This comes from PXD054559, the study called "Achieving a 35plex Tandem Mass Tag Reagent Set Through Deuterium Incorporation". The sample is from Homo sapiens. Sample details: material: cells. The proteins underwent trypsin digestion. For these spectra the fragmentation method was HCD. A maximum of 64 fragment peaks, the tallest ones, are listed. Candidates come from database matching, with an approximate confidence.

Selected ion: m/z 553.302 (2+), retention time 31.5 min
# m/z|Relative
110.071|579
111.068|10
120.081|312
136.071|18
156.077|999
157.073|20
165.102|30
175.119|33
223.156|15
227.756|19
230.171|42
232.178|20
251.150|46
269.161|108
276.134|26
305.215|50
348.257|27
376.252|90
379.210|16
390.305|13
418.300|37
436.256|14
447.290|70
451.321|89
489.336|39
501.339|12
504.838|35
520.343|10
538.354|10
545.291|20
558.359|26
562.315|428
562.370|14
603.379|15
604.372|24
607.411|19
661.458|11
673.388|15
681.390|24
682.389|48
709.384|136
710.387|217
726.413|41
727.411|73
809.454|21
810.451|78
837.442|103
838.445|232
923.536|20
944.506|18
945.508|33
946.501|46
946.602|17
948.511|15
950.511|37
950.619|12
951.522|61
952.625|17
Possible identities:
1. (tmtpro)-AADFQLH [0.98]
Molecular formula: C44[13C]7H77N11[15N]2O14; Explained intensity: 65%; Cleavages seen: 6 of 6; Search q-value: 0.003; Source protein: Non-selective voltage-gated ion channel VDAC3 (VDAC3, Q9Y277); Location: 175-181; Neutral mass: 1104.589 Da; Termini: one end was not made by the enzyme; Order not fixed by the main ion series: none
Interpreted peaks:
- 156.077: y1
- 269.161: y2
- 376.252: b1
- 447.290: b2
- 562.315: b3
- 709.384: b4
- 837.442: b5
- 251.150: y2-H2O
- 379.210: y3-H2O
- 348.257: a1
- 681.390: a4
- 276.134: internal FQ
- 110.071: imm. H
- 120.081: imm. F
- 305.215: intact tag